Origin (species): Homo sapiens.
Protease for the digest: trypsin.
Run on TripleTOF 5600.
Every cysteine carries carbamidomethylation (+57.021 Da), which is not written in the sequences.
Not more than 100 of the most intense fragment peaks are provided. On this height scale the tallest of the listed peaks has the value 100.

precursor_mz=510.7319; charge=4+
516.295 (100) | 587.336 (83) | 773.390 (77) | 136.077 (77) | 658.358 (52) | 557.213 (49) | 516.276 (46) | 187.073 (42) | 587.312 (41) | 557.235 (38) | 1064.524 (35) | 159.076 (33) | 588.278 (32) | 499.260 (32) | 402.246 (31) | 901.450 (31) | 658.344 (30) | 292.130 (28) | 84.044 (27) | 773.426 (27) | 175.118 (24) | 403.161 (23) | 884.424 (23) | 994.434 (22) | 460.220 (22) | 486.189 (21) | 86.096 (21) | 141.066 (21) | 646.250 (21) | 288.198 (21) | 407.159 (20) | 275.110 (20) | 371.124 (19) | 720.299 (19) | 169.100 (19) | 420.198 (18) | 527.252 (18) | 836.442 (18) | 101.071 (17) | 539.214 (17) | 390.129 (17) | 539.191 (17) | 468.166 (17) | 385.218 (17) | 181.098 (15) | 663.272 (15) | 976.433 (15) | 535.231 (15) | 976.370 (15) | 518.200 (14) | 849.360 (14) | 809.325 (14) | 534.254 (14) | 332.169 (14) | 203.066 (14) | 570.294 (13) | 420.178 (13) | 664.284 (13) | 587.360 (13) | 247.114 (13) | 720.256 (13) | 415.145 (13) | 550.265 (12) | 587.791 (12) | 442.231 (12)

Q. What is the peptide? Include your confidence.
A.
  GESDPAYQQYQDAANNLR: near certain

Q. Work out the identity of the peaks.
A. y4+ at 516.295; y5+ at 587.336; y7+ at 773.390; Y immonium at 136.077; y6+ at 658.358; b6+ at 557.213; b2+ at 187.073; y9+ at 1064.524; a2+ at 159.076; y10-NH3++ at 588.278; y4-NH3+ at 499.260; y3+ at 402.246; y8+ at 901.450; internal-YQ at 292.130; E-H2O immonium at 84.044; y1+ at 175.118; y8-NH3+ at 884.424; internal-PAYQ at 460.220; b5+ at 486.189; L/I immonium at 86.096; y2+ at 288.198; internal-YQD at 407.159; b4-H2O+ at 371.124; Q immonium at 101.071; b6-H2O+ at 539.214; b5-H2O+ at 468.166; y3-NH3+ at 385.218; internal-SD at 203.066; y5-NH3+ at 570.294; y10-H2O++ at 587.791; y8-H2O++ at 442.231

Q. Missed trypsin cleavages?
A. No.

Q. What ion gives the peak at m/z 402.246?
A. That's y3+ at m/z 402.246, in other words the last 3 residues (NLR), charge 1+.